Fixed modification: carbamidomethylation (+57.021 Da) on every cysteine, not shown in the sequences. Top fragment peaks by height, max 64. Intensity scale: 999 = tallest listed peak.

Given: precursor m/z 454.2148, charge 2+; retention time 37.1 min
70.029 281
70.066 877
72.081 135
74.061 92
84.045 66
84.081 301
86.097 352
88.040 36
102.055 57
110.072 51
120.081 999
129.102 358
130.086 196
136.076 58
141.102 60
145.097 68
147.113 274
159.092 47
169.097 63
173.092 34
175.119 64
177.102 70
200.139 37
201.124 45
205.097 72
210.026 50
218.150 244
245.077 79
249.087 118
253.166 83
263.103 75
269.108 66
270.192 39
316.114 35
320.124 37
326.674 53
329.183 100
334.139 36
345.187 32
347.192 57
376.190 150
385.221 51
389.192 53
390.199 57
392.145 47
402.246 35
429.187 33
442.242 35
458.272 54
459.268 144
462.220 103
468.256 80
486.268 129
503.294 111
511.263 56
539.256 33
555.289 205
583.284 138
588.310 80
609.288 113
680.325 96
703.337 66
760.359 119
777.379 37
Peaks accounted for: y1 at 175.119; y3 at 402.246; y4 at 459.268; y5 at 588.310; y6 at 703.337; y7 at 760.359; b2 at 205.097; b3 at 320.124; y3-NH3 at 385.221; y4-NH3 at 442.242; a2 at 177.102; imm(E-H2O) at 84.045; imm(L/I) at 86.097; imm(D) at 88.040; imm(E) at 102.055; imm(F) at 120.081
Matches:
1. FGDEGLNR 99%
Modifications: none | Monoisotopic mass: 906.4195 Da | Precursor error: -5.0 ppm | Organism: Segatella baroniae | Neutral mass: 906.415 Da

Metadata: The sample under study is from Segatella baroniae B14. Conditions of this sample: strain: B14; material: cells; medium: M2-B. Proteins were digested with trypsin. These are HCD spectra acquired on Q Exactive HF.